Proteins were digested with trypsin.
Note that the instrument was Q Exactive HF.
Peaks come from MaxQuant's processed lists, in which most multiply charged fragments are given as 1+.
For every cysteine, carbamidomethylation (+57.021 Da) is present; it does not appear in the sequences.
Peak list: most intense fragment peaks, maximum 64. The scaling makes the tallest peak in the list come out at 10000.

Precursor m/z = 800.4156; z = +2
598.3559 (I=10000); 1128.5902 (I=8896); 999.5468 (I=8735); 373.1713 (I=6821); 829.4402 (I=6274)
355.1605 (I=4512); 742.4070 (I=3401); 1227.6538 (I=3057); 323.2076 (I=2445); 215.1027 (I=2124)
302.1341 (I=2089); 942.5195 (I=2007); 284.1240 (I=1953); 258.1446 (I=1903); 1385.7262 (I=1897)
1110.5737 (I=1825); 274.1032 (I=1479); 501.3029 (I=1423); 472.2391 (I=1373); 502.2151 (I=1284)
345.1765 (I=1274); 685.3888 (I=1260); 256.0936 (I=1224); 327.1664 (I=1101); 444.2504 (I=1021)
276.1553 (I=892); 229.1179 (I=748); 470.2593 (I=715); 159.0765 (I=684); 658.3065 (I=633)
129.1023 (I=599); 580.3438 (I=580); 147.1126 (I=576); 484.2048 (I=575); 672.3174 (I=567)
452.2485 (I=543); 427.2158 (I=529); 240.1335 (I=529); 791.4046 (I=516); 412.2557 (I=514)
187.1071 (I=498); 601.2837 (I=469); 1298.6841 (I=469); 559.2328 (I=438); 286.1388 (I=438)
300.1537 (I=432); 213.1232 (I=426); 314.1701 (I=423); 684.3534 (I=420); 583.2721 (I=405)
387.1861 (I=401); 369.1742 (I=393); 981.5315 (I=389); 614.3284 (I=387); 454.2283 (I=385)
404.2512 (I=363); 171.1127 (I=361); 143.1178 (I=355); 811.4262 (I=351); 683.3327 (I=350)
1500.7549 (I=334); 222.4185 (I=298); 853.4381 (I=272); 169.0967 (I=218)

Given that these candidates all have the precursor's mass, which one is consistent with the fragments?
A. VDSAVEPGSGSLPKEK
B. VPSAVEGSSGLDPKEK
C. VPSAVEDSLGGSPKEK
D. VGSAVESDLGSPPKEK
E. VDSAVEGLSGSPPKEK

E fits best.

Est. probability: 99%
Annotation: 129.1023 -> y1-H2O | 143.1178 -> internal-AV-CO | 147.1126 -> y1 | 159.0765 -> internal-SA | 171.1127 -> internal-AV | 187.1071 -> a2 | 215.1027 -> b2 | 229.1179 -> internal-VE | 256.0936 -> internal-DSA-H2O | 258.1446 -> y2-H2O | 274.1032 -> internal-DSA | 276.1553 -> y2 | 284.1240 -> b3-H2O | 286.1388 -> internal-VEG | 300.1537 -> internal-AVE | 302.1341 -> b3 | 323.2076 -> internal-PPK | 345.1765 -> a4 | 355.1605 -> b4-H2O | 373.1713 -> b4 | 387.1861 -> internal-SAVE | 404.2512 -> y3 | 452.2485 -> internal-PPKE | 454.2283 -> b5-H2O | 472.2391 -> b5 | 501.3029 -> y4 | 580.3438 -> y5-H2O | 583.2721 -> b6-H2O | 598.3559 -> y5 | 601.2837 -> b6 | 614.3284 -> y12 2+ | 658.3065 -> b7 | 685.3888 -> y6 | 742.4070 -> y7 | 791.4046 -> parent-H2O 2+ | 811.4262 -> y8-H2O | 829.4402 -> y8 | 942.5195 -> y9 | 981.5315 -> y10-H2O | 999.5468 -> y10 | 1110.5737 -> y11-H2O | 1128.5902 -> y11 | 1227.6538 -> y12 | 1298.6841 -> y13 | 1385.7262 -> y14 | 1500.7549 -> y15